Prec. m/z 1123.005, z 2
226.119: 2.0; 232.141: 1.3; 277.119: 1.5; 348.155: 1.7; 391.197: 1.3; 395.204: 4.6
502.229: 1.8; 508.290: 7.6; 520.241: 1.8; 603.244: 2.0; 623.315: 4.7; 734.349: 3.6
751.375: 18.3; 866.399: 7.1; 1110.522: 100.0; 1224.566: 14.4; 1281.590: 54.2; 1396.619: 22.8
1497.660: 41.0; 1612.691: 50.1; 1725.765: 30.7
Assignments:
1110.522: y9
1281.590: y11
1612.691: y14
1497.660: y13
1725.765: y15
1396.619: y12
751.375: y6
1224.566: y10
508.290: y4
866.399: y7
623.315: y5
395.204: y3
734.349: y6-17
603.244: internal PFDQD
226.119: b3-18
520.241: b5
502.229: b5-18
348.155: internal AFE
277.119: internal FE
391.197: b4
232.141: y2
Candidates, best first:
1. ATAFELDTDGNPFDQDIYGR: 0.99
Calculated mass: 2243.9971 Da; Cleavages seen: 14 of 19; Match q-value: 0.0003; Source protein: Serpin H1 (SERPINH1, P50454); Position in protein: 354-373; Neutral mass: 2243.995 Da

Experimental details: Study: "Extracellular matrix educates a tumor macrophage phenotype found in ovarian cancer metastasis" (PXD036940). The sample under study is from Homo sapiens. Decellularized tissue sections; ECM enriched, solubilized in 8 M urea, reduced, alkylated, Lys-C and trypsin digested; label-free nanoUPLC-MS/MS (Orbitrap), Mascot search. Experimental condition: clinical group: ovarian cancer metastasis; extract: ECM enrichment, urea solubilization, trypsin digest. Proteins were proteolysed with trypsin. Spectra were acquired on Q Exactive.